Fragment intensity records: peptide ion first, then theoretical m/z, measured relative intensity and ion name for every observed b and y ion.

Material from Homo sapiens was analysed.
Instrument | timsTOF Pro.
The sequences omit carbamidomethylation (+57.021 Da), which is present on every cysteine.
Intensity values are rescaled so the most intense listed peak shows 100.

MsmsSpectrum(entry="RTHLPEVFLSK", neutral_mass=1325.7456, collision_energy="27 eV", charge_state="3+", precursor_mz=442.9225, peaks={234.145: (25, "y2"), 347.229: (32, "y3"), 367.701: (41, "b6^2"), 395.215: (100, "b3"), 410.234: (51, "y7^2"), 417.235: (43, "b7^2"), 490.769: (34, "b8^2"), 494.297: (28, "y4"), 508.299: (31, "b4"), 593.366: (49, "y5"), 605.352: (28, "b5"), 722.408: (34, "y6"), 734.394: (25, "b6"), 819.461: (15, "y7"), 833.463: (27, "b7"), 980.531: (40, "b8")})

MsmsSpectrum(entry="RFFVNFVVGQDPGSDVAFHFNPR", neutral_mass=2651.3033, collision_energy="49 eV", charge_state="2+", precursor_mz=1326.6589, peaks={533.283: (69, "y4"), 664.357: (95, "b5"), 670.342: (42, "y5"), 910.493: (53, "b7"), 1009.562: (100, "b8"), 1309.669: (91, "b11"), 1343.649: (49, "y12")})

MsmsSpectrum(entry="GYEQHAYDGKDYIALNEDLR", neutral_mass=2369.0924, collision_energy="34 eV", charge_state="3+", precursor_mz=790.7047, peaks={288.203: (56, "y2"), 350.135: (20, "b3"), 403.230: (66, "y3"), 532.273: (11, "y4"), 553.796: (57, "y9^2"), 575.252: (65, "b10^2"), 615.252: (62, "b5"), 632.765: (55, "b11^2"), 646.315: (36, "y5"), 686.289: (25, "b6"), 703.867: (38, "y12^2"), 714.297: (33, "b12^2"), 759.400: (68, "y6"), 761.381: (21, "y13^2"), 770.839: (26, "b13^2"), 806.357: (39, "b14^2"), 830.437: (100, "y7"), 842.912: (44, "y14^2"), 849.353: (25, "b7"), 862.899: (39, "b15^2"), 878.431: (46, "y15^2"), 943.521: (83, "y8"), 946.961: (56, "y16^2"), 964.380: (41, "b8"), 1010.990: (73, "y17^2"), 1021.401: (24, "b9"), 1041.956: (35, "b18^2"), 1106.584: (21, "y9"), 1149.496: (32, "b10"), 1221.611: (53, "y10")})

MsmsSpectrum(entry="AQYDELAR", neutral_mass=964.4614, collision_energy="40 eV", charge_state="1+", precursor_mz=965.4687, peaks={359.240: (72, "y3"), 363.166: (100, "b3"), 488.283: (63, "y4"), 607.236: (41, "b5"), 766.373: (33, "y6")})

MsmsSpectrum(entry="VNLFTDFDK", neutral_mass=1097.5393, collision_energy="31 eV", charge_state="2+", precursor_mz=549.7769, peaks={262.140: (30, "y2"), 409.208: (30, "y3"), 524.235: (36, "y4"), 625.283: (100, "y5"), 772.351: (17, "y6"), 885.435: (47, "y7"), 999.478: (28, "y8")})

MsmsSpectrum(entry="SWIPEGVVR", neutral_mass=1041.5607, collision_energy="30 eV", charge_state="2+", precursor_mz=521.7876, peaks={274.119: (44, "b2"), 430.277: (35, "y4"), 559.320: (43, "y5"), 656.373: (100, "y6"), 769.457: (20, "y7")})

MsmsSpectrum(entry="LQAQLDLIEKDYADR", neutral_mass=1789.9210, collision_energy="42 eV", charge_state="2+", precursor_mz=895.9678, peaks={242.150: (100, "b2"), 441.246: (29, "b4"), 524.246: (32, "y4"), 554.330: (44, "b5"), 669.357: (54, "b6"), 767.368: (35, "y6"), 782.441: (11, "b7"), 895.525: (32, "b8"), 896.411: (36, "y7"), 1009.495: (19, "y8"), 1122.579: (15, "y9"), 1152.662: (41, "b10"), 1237.606: (35, "y10"), 1267.689: (18, "b11"), 1350.690: (12, "y11")})

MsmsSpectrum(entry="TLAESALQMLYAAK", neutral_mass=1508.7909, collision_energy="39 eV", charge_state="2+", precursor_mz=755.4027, peaks={218.150: (76, "y2"), 286.176: (84, "b3"), 289.187: (70, "y3"), 415.219: (87, "b4"), 452.250: (69, "y4"), 565.334: (32, "y5"), 573.288: (40, "b6"), 686.372: (37, "b7"), 696.375: (100, "y6"), 814.430: (23, "b8"), 824.433: (43, "y7"), 937.518: (99, "y8"), 945.471: (56, "b9"), 1008.555: (44, "y9"), 1058.555: (87, "b10"), 1095.587: (42, "y10"), 1224.629: (60, "y11"), 1295.666: (54, "y12")})